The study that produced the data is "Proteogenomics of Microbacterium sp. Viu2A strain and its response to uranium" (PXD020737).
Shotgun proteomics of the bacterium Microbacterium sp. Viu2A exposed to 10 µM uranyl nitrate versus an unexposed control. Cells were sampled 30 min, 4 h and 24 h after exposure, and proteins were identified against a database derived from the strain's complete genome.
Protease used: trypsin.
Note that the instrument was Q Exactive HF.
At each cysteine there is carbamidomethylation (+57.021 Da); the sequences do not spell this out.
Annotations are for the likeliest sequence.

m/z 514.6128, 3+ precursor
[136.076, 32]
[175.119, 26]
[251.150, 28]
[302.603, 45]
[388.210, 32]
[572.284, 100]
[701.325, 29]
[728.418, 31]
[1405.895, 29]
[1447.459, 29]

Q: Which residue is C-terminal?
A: R (arginine).

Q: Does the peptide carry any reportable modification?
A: No reportable modification.

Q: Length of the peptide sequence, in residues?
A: 13 amino acid residues.

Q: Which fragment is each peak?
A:
| m/z | ion |
|---|---|
| 136.08 | immonium Y |
| 175.12 | y1 |
| 251.15 | b2 |
| 388.21 | b3 |
| 572.28 | y4 |
| 701.33 | y5 |
| 728.42 | b7 |

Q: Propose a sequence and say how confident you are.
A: LHHILGGIEAYYR
Reliability: 99%

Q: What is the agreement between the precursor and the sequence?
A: The calculated m/z is 514.6123, so the error is +1.0 ppm.

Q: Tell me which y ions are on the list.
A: y1, y4 and y5.